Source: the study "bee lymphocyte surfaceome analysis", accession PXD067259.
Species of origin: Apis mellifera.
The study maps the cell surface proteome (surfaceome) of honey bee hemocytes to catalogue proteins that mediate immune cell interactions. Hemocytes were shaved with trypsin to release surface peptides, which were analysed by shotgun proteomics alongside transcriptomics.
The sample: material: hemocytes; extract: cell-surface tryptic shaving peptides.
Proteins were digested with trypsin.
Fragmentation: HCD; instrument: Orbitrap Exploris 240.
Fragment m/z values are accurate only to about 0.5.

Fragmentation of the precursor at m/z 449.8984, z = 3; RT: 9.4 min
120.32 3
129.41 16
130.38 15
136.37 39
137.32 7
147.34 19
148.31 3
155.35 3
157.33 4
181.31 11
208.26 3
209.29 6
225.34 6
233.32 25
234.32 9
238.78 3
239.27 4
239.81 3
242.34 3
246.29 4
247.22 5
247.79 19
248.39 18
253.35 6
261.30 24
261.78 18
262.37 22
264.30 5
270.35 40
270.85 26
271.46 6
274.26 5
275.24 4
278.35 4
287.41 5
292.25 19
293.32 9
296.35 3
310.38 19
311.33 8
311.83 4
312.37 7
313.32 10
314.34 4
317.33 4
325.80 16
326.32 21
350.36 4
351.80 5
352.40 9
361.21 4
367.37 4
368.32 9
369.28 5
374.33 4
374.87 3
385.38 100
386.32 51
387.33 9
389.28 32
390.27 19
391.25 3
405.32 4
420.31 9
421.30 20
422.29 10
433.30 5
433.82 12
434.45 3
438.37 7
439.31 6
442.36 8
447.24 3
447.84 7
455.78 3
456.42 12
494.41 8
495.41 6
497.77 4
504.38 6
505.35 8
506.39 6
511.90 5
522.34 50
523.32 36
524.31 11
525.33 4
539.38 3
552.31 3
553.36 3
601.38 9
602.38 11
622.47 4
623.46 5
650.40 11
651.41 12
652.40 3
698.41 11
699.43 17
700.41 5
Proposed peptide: RLDHQPYQYK
Posterior probability: 99%
Molecular formula: C61H90N18O17 | Monoisotopic mass: 1346.6731 Da | Precursor mass error: +0.2 ppm | Backbone bonds with an ion: 7 of 9 | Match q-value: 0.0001 | Protein: Hexamerin 110 (Hex110, A0A7M6UMR7)
Annotation:
136.37	Y immonium
147.34	y1
261.78	b4++
270.35	b2
310.38	y2
325.80	b5++
368.32	b3-NH3
385.38	b3
420.31	y3-H2O
421.30	y3-NH3
438.37	y3
505.35	b4-NH3
522.34	b4
601.38	y4 or b9++
650.40	b5
698.41	y5